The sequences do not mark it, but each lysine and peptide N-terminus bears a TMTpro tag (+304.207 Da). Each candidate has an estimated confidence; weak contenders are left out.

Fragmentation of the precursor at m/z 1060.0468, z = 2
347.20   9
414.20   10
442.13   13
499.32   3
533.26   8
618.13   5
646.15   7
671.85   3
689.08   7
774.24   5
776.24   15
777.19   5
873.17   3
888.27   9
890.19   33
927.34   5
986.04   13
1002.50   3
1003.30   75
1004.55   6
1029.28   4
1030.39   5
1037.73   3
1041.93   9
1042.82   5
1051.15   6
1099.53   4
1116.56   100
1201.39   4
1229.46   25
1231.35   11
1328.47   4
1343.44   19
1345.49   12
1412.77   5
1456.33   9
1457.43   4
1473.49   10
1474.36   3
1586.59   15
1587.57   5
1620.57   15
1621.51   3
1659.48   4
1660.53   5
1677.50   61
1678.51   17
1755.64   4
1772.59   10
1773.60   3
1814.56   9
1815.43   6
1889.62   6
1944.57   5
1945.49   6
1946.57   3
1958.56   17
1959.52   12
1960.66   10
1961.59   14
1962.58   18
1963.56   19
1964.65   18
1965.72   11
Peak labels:
689.08,y(7)
776.24,y(8) +S
890.19,y(9) +N
1231.35,y(12) +DLI
1345.49,y(13) +N
1473.49,y(14) +Q
1620.57,y(15) +F
1677.50,y(16) +G
442.13,b(1) +H
646.15,b(3) +GF
774.24,b(4) +Q
888.27,b(5) +N
1229.46,b(8) +DLI
1343.44,b(9) +N
1586.59,b(12) +SGV
1772.59,b(14) +GE
873.17,y(9)-NH3
1328.47,y(13)-NH3
1659.48,y(16)-H2O
1660.53,y(16)-NH3
1755.64,b(14)-NH3
414.20,a(1)
618.13,a(3)
1201.39,a(8)
1003.30,y(10) or b(6)
1116.56,y(11) or b(7)
777.19,y(8) isotope
1474.36,y(14) isotope
1587.57,b(12) isotope
1621.51,y(15) isotope
1678.51,y(16) isotope
1773.60,b(14) isotope
Best match: HGFQNDLINSGVGETAR [firm, 99%]
Mods: only the fixed ones
Formula: C84[13C]7H144N26[15N]2O30
Theoretical neutral mass: 2118.0779 Da
Precursor mass error: +0.6 ppm
Intensity explained: 67%
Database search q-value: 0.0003
Source protein: Gp2.43 (2.43, B6V2M3)
Protein positions: 52-68
Measured neutral mass: 2118.079 Da
Order taken from the database: D6-I8, G11-V12, G13-E14, T15-R17

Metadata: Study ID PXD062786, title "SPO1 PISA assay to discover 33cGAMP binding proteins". The sample comes from Bacillus phage SPO1. Infected lysate plus ligand (200 µM) heated 48–58 °C; soluble fraction reduced, alkylated, precipitated, trypsin/LysC digested, TMTpro 16-plex labelled, pooled, high-pH fractionated (6); Orbitrap Eclipse with FAIMS, 180-min nanoLC, SPS-MS3 quantification. The proteins underwent trypsin digestion. Recorded with CID fragmentation (instrument: Orbitrap Eclipse). MS2 resolution: low (0.5 m/z tolerance).